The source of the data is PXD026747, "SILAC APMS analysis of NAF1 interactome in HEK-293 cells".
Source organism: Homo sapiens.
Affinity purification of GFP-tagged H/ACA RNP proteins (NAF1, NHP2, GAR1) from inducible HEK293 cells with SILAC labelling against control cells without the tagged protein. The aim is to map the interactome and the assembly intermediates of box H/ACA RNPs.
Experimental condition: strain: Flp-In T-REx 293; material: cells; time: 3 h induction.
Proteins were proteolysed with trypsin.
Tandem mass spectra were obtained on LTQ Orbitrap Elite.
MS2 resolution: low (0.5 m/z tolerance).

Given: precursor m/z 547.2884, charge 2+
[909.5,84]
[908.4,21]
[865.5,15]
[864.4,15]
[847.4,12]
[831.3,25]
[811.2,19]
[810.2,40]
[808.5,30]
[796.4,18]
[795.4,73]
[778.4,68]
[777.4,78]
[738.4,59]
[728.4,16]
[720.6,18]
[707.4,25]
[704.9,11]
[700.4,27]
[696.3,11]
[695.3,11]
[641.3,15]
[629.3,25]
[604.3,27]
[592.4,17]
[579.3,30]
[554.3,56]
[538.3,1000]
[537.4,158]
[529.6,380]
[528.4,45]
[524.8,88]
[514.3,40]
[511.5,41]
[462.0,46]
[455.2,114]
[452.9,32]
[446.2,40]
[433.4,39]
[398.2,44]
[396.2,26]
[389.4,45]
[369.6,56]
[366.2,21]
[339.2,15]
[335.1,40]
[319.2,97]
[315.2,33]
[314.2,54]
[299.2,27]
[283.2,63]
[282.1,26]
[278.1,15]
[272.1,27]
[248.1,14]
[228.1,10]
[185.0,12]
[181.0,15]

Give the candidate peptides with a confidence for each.
QGLGPSGTSGAR(+6)
Chance of being right: 99%

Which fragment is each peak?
{"282.1": "b3-NH3", "299.2": "b3", "396.2": "y4", "398.2": "y9(2+)", "455.2": "y10(2+)", "537.4": "y6-NH3", "538.3": "p-H2O(2+)", "554.3": "y6", "579.3": "b7-H2O", "738.4": "y8", "777.4": "y9-H2O", "795.4": "y9", "796.4": "y9 isotope", "908.4": "y10"}

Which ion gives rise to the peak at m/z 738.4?
At m/z 738.4 the ion is y8, which denotes the last 8 residues (PSGTSGAR), charge 1+.

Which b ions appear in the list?
b3.

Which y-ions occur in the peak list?
y4, y6, y8, y9 and y10.

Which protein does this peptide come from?
General transcription factor 3C polypeptide 5 (GTF3C5, Q9Y5Q8), residues 368 to 379.